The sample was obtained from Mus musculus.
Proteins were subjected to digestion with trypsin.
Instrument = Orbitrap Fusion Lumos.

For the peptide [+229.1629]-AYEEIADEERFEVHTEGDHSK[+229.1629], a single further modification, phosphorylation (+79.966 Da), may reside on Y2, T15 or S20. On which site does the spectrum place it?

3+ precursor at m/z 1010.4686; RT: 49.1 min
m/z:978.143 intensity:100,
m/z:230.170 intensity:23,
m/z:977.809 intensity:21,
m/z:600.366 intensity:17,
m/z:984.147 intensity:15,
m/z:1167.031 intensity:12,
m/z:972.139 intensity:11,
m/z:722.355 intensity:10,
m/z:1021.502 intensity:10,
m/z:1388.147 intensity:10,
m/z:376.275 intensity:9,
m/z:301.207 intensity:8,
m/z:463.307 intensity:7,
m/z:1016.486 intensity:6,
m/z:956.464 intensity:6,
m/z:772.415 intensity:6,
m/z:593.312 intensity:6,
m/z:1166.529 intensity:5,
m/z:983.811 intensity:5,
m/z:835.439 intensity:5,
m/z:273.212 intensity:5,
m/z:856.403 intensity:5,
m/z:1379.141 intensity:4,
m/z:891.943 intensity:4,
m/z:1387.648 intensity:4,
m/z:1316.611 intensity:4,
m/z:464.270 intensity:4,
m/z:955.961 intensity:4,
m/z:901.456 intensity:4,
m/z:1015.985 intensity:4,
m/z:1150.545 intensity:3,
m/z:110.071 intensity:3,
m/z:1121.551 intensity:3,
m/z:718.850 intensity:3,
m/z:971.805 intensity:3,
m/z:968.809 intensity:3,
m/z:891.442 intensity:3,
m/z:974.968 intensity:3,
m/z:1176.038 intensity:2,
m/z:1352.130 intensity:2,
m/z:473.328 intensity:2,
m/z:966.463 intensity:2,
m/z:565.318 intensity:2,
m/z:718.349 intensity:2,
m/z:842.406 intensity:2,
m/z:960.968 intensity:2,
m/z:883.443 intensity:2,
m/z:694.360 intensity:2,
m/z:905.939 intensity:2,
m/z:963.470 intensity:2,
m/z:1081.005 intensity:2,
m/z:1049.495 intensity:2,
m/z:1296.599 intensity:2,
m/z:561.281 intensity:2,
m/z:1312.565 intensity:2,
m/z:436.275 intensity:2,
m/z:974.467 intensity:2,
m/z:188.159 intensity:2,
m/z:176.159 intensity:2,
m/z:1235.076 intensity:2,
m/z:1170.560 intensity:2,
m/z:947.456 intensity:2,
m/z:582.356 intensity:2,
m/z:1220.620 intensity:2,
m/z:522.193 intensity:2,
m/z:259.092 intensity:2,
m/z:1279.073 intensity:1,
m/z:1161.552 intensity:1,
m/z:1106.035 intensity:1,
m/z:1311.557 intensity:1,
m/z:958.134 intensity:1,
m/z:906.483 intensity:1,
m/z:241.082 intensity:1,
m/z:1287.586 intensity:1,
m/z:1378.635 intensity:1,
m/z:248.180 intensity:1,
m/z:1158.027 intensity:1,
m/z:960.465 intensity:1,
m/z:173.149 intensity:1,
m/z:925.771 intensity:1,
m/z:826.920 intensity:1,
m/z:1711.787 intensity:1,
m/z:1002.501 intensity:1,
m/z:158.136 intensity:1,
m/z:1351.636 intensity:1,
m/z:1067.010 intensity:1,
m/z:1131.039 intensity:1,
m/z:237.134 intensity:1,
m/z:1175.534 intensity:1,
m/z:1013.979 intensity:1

Site = T15; peptide = [+229.1629]-AYEEIADEERFEVHT[+79.9663]EGDHSK[+229.1629]. Ion evidence (y2 at 463.307, y3 at 600.366 and y5 at 772.415) fits T15, not S20. T15 fits b3 at 593.312, b4 at 722.355 and b7 at 1021.502; the alternative, Y2, fails to.

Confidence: confident
Peak labels:
Imm-H: 110.071
intact tag: 230.170
a1: 273.212
b1: 301.207
y1: 376.275
a2: 436.275
y2: 463.307
b2: 464.270
y8-H3PO4(2+): 561.281
a3: 565.318
y3-H2O: 582.356
b3: 593.312
y3: 600.366
a4: 694.360
b10(2+): 718.349
b10(2+) iso1: 718.850
b4: 722.355
y5: 772.415
y12-H3PO4(2+): 826.920
b5: 835.439
b12(2+): 856.403
y6-H2O: 883.443
y13-H3PO4(2+): 891.442
y13-H3PO4(2+) iso1: 891.943
y6: 901.456
b13(2+): 905.939
b6: 906.483
y14-H3PO4(2+): 955.961
y14-H3PO4(2+) iso1: 956.464
b14(2+): 974.467
b14(2+) iso1: 974.968
parent-H3PO4(3+): 977.809
b15-H3PO4(2+): 1015.985
b15-H3PO4(2+) iso1: 1016.486
b7: 1021.502
y8-H3PO4: 1121.551
b8: 1150.545
b18-H3PO4(2+): 1166.529
b18-H3PO4(2+) iso1: 1167.031
y9-H3PO4: 1220.620
b12: 1711.787